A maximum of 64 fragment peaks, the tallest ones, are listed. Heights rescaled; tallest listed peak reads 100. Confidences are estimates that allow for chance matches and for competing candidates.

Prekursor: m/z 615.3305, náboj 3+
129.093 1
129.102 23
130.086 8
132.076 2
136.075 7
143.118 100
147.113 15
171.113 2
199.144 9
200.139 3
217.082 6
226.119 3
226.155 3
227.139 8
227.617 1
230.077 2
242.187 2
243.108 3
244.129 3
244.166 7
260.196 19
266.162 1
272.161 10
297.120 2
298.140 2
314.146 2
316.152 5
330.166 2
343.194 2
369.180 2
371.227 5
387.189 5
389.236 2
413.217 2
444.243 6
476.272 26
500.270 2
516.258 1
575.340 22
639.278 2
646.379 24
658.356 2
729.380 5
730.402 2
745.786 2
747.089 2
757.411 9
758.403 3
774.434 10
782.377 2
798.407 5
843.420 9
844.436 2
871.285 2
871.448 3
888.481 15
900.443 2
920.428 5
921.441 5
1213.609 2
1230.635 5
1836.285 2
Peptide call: (+57.02)-ITDKVDNLNQAVSEIK
Confidence in the match: 0.90
Calculated mass: 1842.9687 Da | Error: +0.5 ppm | Intensity explained: 82% | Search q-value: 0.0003 | Source protein: Cag pathogenicity island protein (cagA, Q9RF16) | Residues: 781-796 | Species: Helicobacter pylori | Measured neutral mass: 1842.970 Da | Order not shown by the fragments: K4-V5
Peak annotations:
129.093 1 unassigned
129.102 23 y(1)-H2O+
130.086 8 y(1)-NH3+
132.076 2 unassigned
136.075 7 unassigned
143.118 100 a(1)+
147.113 15 y(1)+
171.113 2 b(1)+
199.144 9 unassigned
200.139 3 unassigned
217.082 6 internal TD
226.119 3 unassigned
226.155 3 unassigned
227.139 8 unassigned
227.617 1 unassigned
230.077 2 internal DN
242.187 2 y(2)-H2O+
243.108 3 internal NQ
244.129 3 internal DK
244.166 7 a(2)+
260.196 19 y(2)+
266.162 1 unassigned
272.161 10 b(2)+
297.120 2 unassigned
298.140 2 internal VSE-H2O
314.146 2 internal NQA
316.152 5 internal VSE
330.166 2 internal SEI
343.194 2 unassigned
369.180 2 b(3)-H2O+
371.227 5 y(3)-H2O+
387.189 5 b(3)+
389.236 2 y(3)+
413.217 2 internal NQAV
444.243 6 internal TDKV
476.272 26 y(4)+
500.270 2 unassigned
516.258 1 unassigned
575.340 22 y(5)+
639.278 2 unassigned
646.379 24 y(6)+
658.356 2 unassigned
729.380 5 b(6)+
730.402 2 unassigned
745.786 2 unassigned
747.089 2 unassigned
757.411 9 y(7)-NH3+
758.403 3 unassigned
774.434 10 y(7)+
782.377 2 unassigned
798.407 5 unassigned
843.420 9 b(7)+
844.436 2 unassigned
871.285 2 unassigned
871.448 3 y(8)-NH3+
888.481 15 y(8)+
900.443 2 unassigned
920.428 5 unassigned
921.441 5 unassigned
1213.609 2 y(11)-NH3+
1230.635 5 y(11)+
1836.285 2 unassigned

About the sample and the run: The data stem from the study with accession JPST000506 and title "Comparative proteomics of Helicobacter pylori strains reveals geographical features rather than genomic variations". Sample details: organism: Helicobacter pylori. Digestion was done with trypsin.